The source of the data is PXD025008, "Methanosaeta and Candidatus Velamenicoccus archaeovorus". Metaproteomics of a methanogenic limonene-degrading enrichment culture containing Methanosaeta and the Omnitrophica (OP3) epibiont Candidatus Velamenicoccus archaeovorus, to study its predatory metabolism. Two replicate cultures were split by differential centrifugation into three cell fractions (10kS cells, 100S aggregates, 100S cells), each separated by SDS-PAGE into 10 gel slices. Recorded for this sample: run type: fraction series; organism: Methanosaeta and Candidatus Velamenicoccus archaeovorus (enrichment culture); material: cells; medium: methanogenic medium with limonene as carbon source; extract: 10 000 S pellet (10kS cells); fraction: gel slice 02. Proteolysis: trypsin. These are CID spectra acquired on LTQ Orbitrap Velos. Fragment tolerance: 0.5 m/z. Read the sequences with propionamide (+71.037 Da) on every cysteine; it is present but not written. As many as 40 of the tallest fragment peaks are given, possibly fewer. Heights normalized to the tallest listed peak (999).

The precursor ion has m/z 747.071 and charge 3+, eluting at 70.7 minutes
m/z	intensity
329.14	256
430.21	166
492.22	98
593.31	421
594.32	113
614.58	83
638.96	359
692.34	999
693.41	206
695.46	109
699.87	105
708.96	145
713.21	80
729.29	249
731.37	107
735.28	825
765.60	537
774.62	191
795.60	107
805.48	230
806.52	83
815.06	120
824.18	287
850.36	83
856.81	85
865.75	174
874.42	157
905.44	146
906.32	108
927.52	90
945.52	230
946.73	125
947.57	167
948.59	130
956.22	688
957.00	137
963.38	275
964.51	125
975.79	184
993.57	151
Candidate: SFSGIGTVTLPSVSTIVYTGPR
Reliability: high, 99%
PTMs: none | Elemental formula: C101H163N25O32 | Share of listed intensity explained: 72% | Bond coverage: 10 of 21 | Order taken from the database: S1-I5, G6-T7, V8-T9, P11-V13, S14-T15, G20-R22
Ions assigned: 329.14 y3, 430.21 y4, 492.22 b5, 593.31 y5, 594.32 y5 isotope, 638.96 y12++, 692.34 y6, 693.41 y6 isotope, 695.46 y13++, 708.96 b15-H2O++, 731.37 b8-H2O, 765.60 b16-H2O++, 774.62 b16++, 795.60 y15++, 805.48 y7, 806.52 y7 isotope, 815.06 b17-H2O++, 824.18 b17++, 850.36 b9, 874.42 y17++, 905.44 b18++, 945.52 b10-H2O, 956.22 b19++, 963.38 b10, 964.51 b10 isotope, 993.57 y9